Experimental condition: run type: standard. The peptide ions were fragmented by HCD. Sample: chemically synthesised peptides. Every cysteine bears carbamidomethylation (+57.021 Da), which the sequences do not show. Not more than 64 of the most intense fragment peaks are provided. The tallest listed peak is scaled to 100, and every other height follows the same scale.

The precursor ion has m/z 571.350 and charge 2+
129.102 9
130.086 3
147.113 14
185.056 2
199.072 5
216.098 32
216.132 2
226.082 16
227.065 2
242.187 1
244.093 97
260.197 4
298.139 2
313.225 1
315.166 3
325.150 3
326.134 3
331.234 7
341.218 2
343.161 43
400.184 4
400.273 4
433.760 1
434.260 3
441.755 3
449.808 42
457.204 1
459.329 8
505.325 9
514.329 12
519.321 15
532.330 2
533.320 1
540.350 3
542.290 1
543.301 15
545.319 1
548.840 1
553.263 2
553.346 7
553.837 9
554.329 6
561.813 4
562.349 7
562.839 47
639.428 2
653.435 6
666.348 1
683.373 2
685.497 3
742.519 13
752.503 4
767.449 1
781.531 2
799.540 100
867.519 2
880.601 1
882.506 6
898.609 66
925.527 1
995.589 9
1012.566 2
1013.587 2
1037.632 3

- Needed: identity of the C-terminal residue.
  Lysine (K)

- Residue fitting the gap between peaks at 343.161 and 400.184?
  Spacing 57.023 -> glycine (G), residue mass 57.021.

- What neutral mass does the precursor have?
  1140.685 Da, obtained as 2 × (m/z − 1.00728).

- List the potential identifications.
  NEVGGLIKALK
Match probability: 99%
Also possible: none found

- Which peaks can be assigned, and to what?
  y1 +K (147.113), y2 +L (260.197), y3 +A (331.234), y4 +K (459.329), y6 +LI (685.497), y7 +G (742.519), y8 +G (799.540), y8^2+ (400.273), y9 +V (898.609), y9^2+ (449.808), y10^2+ +E (514.329), b2 +NE (244.093), b3 +V (343.161), b4 +G (400.184), b5 +G (457.204), b7 +LI (683.373), b9 +KA (882.506), b9^2+ (441.755), b10 +L (995.589), y1-H2O (129.102), y1-NH3 (130.086), y2-H2O (242.187), y3-H2O (313.225), y10-H2O^2+ (505.325), b2-H2O (226.082), b2-NH3 (227.065), b3-H2O (325.150), b3-NH3 (326.134), b6-NH3 (553.263), b7-NH3 (666.348), a2 (216.098), a3 (315.166), precursor-H2O^2+ (562.349), precursor-NH3^2+ (562.839), int GGLI (341.218)

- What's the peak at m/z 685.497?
  m/z 685.497 represents y6, namely the last 6 residues (LIKALK), charge 1+.